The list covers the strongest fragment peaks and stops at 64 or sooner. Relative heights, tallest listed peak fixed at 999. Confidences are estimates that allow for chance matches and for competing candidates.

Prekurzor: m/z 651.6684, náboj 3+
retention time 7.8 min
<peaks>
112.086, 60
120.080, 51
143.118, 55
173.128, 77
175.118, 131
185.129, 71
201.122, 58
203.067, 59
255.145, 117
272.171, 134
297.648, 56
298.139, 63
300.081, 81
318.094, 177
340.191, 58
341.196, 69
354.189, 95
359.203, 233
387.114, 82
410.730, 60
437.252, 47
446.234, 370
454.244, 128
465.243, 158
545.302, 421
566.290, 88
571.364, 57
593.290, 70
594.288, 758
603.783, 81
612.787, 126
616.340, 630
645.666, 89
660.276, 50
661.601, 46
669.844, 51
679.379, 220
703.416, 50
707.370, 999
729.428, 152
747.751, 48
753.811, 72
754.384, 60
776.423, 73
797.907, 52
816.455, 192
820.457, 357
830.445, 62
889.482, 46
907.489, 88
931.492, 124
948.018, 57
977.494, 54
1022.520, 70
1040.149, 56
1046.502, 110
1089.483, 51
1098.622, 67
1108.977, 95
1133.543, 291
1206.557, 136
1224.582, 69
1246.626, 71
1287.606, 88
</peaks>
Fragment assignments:
- y1, 175.118
- y2, 272.171
- y3, 359.203
- y4, 446.234
- y5, 545.302
- y6, 616.340
- y7, 729.428
- y8, 816.455
- y9, 931.492
- y10, 1046.502
- y11, 1133.543
- y12, 1246.626
- b1, 465.243
- b2, 594.288
- b3, 707.370
- b4, 820.457
- b5, 907.489
- b6, 1022.520
- b8, 1224.582
- y2-NH3, 255.145
- y3-H2O, 341.196
- b5-H2O, 889.482
- b8-H2O, 1206.557
- a1, 437.252
- a2, 566.290
- a3, 679.379
- precursor-H2O(3+), 645.666
- LS-CO internal, 173.128
- LA internal, 185.129
- LS internal, 201.122
- SD internal, 203.067
- SDD-H2O internal, 300.081
- SDD internal, 318.094
- imm(R-NH3), 112.086
Best hit: [+304.2071]-C[+57.0215]ELLSDDSLAVSSPR
Est. probability: 0.99
Elemental formula: C75[13C]7H138N20[15N]2O30S | Theoretical neutral mass: 1951.9845 Da | Error: -0.6 ppm | Intensity explained: 77% | Bonds covered: 14 of 14 | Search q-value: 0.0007 | Precursor neutral mass: 1951.983 Da | Order not shown by the fragments: none

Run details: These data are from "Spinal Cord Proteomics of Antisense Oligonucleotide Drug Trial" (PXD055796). The sample was sourced from Homo sapiens. Digestion was done with trypsin. Instrument: Orbitrap Astral, HCD.